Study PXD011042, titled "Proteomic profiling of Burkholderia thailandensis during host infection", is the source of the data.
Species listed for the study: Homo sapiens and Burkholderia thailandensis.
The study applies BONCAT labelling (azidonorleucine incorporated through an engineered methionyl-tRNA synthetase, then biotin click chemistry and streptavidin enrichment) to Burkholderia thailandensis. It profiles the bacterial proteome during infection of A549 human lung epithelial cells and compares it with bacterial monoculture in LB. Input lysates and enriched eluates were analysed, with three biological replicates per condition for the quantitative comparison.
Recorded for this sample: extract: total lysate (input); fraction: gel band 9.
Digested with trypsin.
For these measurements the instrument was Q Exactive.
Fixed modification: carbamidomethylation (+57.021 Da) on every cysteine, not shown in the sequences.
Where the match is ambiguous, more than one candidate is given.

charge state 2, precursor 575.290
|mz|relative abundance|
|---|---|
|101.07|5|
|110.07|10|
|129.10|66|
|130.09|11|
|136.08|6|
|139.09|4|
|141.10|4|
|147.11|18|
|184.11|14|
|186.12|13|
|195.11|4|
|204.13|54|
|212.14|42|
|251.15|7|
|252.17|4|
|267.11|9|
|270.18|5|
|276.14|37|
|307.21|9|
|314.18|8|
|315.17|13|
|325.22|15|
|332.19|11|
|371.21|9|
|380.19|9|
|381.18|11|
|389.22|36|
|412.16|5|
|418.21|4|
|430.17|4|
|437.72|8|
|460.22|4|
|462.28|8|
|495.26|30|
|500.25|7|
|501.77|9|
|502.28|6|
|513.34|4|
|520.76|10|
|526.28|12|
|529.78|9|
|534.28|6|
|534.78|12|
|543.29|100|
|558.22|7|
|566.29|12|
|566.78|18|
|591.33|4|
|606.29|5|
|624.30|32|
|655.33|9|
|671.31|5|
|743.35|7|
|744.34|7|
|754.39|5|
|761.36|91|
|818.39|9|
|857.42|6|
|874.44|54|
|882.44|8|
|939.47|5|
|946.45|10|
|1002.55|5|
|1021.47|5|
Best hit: M(ox)KIHEYQGK - 99%
Elemental formula: C50H80N14O15S
Explained intensity: 87%
Organism: Burkholderia thailandensis
Annotated peaks:
ion	m/z
parent-CH4SO^2+	543.29
y6	761.36
y1-H2O	129.10
y7	874.44
y2	204.13
b2-CH4SO	212.14
b2	276.14
b3	389.22
y5	624.30
y4	495.26
parent-NH3^2+	566.78
y1	147.11
b3-CH4SO	325.22
y2-H2O	186.12
y3-NH3	315.17
parent-H2O^2+	566.29
b4	526.28
y3	332.19
y1-NH3	130.09
y6^2+	381.18
imm(H)	110.07
b7	946.45
b3-H2O	371.21
b5	655.33
y8^2+	501.77
internal HE	267.11
internal IHE	380.19
b6	818.39
y3-H2O	314.18
y7^2+	437.72
b4-CH4SO	462.28
b7-CH4SO	882.44
y6-H2O	743.35
internal IH	251.15
imm(Y)	136.08
y7-NH3	857.42
internal HEY-H2O	412.16
imm(Q)	101.07
y5-H2O	606.29
y8	1002.55
b6-CH4SO	754.39
b8-CH4SO	939.47
b5-CH4SO	591.33
internal HEY	430.17